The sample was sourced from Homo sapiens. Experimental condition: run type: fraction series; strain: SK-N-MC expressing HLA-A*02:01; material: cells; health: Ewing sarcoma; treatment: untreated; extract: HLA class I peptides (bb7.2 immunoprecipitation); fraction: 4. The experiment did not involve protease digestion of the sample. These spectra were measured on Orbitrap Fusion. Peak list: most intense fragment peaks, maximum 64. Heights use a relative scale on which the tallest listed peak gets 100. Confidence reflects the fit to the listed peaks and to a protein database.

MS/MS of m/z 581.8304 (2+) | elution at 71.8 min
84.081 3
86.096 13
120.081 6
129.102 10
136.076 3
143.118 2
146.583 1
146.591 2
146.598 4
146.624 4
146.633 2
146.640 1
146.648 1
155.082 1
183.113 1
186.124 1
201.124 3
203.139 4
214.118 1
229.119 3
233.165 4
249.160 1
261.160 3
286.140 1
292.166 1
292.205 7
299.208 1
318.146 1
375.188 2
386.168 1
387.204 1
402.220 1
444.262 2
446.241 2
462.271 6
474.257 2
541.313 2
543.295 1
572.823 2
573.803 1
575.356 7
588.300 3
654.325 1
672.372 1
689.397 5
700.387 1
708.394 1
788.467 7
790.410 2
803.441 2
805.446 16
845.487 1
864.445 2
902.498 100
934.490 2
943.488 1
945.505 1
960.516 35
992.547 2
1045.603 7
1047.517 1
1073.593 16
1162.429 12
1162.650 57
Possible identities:
  GLKYINVGDLA (99%)
Chemical formula: C53H87N13O16; Error: +5.9 ppm; Explained intensity: 47%; Cleavages seen: 9 of 10
Assignments: 84.081 -> immonium K-NH3, 86.096 -> immonium L/I, 136.076 -> immonium Y, 143.118 -> a2, 203.139 -> y2, 286.140 -> internal-GDL, 299.208 -> b3, 375.188 -> y4, 386.168 -> internal-NVGD, 444.262 -> b4-H2O, 462.271 -> b4, 474.257 -> y5, 572.823 -> prec-H2O^2+, 575.356 -> b5, 588.300 -> y6, 672.372 -> b6-NH3, 689.397 -> b6, 788.467 -> b7, 845.487 -> b8, 864.445 -> y8, 943.488 -> b9-NH3, 960.516 -> b9, 992.547 -> y9, 1045.603 -> a10, 1073.593 -> b10, 1162.650 -> prec